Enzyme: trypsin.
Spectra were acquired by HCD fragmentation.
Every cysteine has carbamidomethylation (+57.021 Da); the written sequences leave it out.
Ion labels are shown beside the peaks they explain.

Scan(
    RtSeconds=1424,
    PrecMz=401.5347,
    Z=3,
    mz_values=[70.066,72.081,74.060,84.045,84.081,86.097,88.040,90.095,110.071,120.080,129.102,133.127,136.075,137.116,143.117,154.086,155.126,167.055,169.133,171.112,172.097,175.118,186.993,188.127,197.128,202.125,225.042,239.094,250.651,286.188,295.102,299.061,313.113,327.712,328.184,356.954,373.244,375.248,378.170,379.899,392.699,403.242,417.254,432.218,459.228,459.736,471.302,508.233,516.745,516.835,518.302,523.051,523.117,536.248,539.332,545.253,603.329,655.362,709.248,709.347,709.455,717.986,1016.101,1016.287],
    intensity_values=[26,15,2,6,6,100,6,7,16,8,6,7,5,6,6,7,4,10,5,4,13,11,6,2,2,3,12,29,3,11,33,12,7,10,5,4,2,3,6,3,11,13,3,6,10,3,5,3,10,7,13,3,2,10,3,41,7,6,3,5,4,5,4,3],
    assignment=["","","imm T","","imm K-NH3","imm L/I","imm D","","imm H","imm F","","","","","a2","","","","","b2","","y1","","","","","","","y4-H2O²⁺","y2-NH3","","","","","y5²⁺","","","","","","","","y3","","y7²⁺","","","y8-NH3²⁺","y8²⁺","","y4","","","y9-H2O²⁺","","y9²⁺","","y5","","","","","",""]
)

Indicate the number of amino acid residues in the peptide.
Its length is 10 residues.

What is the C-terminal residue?
Arginine (R).

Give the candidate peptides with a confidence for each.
{"LGN[Deamidated]DFHTNKR": "near certain"}

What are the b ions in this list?
b2.

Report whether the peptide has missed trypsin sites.
1 missed: after K9.

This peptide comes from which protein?
Small ribosomal subunit protein eS17 (RPS17, P08708), residues 24 to 33.

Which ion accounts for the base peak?
m/z 86.097 is assigned as imm L/I, that is, the immonium ion of leucine or isoleucine.